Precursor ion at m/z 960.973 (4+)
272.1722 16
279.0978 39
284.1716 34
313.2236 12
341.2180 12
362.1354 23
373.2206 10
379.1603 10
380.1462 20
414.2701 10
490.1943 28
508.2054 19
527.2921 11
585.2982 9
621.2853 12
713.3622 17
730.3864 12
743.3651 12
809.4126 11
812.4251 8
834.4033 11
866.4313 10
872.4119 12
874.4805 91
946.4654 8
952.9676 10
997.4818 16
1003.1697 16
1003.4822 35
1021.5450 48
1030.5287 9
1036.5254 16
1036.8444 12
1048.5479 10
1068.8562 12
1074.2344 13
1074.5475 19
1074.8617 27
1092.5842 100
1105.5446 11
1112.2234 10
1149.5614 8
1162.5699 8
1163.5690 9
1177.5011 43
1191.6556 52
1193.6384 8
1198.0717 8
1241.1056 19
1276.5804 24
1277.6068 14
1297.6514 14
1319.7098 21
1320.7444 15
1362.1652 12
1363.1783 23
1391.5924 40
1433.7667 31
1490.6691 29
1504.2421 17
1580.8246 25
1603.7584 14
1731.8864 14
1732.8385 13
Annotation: {"1177.5011": "y9", "1391.5924": "y11", "279.0978": "b2", "284.1716": "y2", "1490.6691": "y12", "490.1943": "b4-H2O", "1276.5804": "y10", "362.1354": "b3-H2O", "380.1462": "b3", "1241.1056": "y21++", "508.2054": "b4", "1504.2421": "y26++", "1003.1697": "y26+++", "1036.5254": "y17++", "1297.6514": "y22++", "1603.7584": "y13", "872.4119": "y7", "621.2853": "b5", "1362.1652": "y23++", "743.3651": "y6", "341.2180": "int(NIL)", "527.2921": "y4", "834.4033": "b7"}
Match: DYTQINVGNLELSANHNILQIVDVC[Propionamide]MESEKDHK, 99%
Molecular formula: C163H262N46O57S2; Monoisotopic mass: 3839.8458 Da; Matched intensity: 37%; Protein: Probable ATP-dependent RNA helicase DDX17 (DDX17, Q92841); Measured neutral mass: 3839.863 Da; Residues the ladder does not order: D1-Y2, N6-V7, G8-L10, S13-H16, N17-Q20, C25-M26, S28-E29, K30-D31, H32-K33

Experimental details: The sample originates from Homo sapiens. Digestion: trypsin. Peptides were fragmented with HCD and the spectra were recorded on Q Exactive HF.